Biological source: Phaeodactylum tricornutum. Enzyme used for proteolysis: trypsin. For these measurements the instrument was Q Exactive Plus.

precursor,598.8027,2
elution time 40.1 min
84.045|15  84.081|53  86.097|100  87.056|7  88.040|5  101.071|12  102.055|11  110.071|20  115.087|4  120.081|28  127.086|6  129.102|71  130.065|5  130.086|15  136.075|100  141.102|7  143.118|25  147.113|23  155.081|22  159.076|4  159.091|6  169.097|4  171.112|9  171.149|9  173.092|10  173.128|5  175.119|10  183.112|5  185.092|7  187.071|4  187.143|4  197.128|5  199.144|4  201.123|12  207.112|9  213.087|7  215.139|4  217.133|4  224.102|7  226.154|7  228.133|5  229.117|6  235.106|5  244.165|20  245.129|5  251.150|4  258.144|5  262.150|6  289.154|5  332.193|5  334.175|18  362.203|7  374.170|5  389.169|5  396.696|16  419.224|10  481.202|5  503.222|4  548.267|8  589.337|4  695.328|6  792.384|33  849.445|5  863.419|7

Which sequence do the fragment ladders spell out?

The 2+ precursor at m/z 598.8027 corresponds to a neutral mass of 1195.591 Da.

Reading the y ions from the C-terminus, with water plus a proton (19.018) as the start:
y1 147.113: +128.095 = K
y3 332.193: +185.080 = perhaps A + N, or G + Q (order unknown)
y4 419.224: +87.031 = S
y5 548.267: +129.043 = E
y6 695.328: +147.061 = F
y7 792.384: +97.056 = P
y8 863.419: +71.035 = A
MH+ minus the last y ion: 333.18 = a gap of unknown composition

The b series is read from the N-terminus and starts from a proton (1.007):
b2 171.112: +170.105 = perhaps A + V, or G + L/I (order unknown)
b3 334.175: +163.063 = Y

Combined: <170.105>YAPFES<185.080>K. These steps give only the mass of each gap.

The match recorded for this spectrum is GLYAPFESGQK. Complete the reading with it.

Gap 170.105 -> GL (170.106)
Gap 185.080 -> GQ (185.080)
The peptide's calculated mass is 1195.587 Da.

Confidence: 99%
Fragment assignments:
* 136.075 = immonium Y
* 86.097 = immonium L/I
* 129.102 = y1-H2O
* 84.081 = immonium K-NH3
* 792.384 = y7
* 120.081 = immonium F
* 143.118 = a2
* 147.113 = y1
* 334.175 = b3
* 396.696 = y7 2+
* 130.086 = y1-NH3
* 84.045 = immonium E-H2O
* 101.071 = immonium Q
* 102.055 = immonium E
* 419.224 = y4
* 171.112 = b2
* 207.112 = internal YA-CO
* 548.267 = y5
* 863.419 = y8
* 141.102 = internal AP-CO
* 695.328 = y6
* 245.129 = internal PF
* 235.106 = internal YA
* 258.144 = y2-NH3
* 374.170 = internal PFE
* 332.193 = y3
* 217.133 = internal PF-CO
* 169.097 = internal AP